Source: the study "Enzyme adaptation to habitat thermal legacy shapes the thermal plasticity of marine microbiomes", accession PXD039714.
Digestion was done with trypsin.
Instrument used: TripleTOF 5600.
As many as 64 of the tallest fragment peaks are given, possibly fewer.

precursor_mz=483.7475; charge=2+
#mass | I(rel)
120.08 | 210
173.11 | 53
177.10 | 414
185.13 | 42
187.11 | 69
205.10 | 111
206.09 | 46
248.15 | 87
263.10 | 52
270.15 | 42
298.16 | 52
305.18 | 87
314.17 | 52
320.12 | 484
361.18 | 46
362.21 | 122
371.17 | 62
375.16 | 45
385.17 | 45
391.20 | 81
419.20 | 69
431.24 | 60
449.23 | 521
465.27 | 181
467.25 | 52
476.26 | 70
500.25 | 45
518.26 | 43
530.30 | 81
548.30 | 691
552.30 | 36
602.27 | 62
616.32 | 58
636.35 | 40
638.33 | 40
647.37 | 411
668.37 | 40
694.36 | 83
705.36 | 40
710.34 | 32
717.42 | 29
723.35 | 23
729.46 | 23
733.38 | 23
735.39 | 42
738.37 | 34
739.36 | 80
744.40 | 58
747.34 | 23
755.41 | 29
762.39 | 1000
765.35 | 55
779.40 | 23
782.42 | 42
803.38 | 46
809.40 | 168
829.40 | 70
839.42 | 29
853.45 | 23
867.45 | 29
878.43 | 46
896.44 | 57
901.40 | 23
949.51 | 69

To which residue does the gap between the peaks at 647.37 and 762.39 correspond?
A residue mass of 115.03, that of aspartate (D), matches the observed gap of 115.02.

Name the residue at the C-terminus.
The residue is lysine (K).

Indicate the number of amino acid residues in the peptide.
10 residues.

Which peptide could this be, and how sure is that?
GFDVVSGGTK
Match probability: 0.99

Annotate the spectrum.
y8: 762.39
y6: 548.30
y5: 449.23
b3: 320.12
a2: 177.10
y7: 647.37
imm F: 120.08
y4: 362.21
b2: 205.10
y3: 305.18
a4: 391.20
y6-H2O: 530.30
VS internal: 187.11
b4: 419.20
y8-H2O: 744.40
FD internal: 263.10
b5-H2O: 500.25
b5: 518.26

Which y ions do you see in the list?
y3, y4, y5, y6, y7 and y8.

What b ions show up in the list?
b2, b3, b4 and b5.

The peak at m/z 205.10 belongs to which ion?
That peak, m/z 205.10, is b2: the first 2 residues (GF), charge 1+.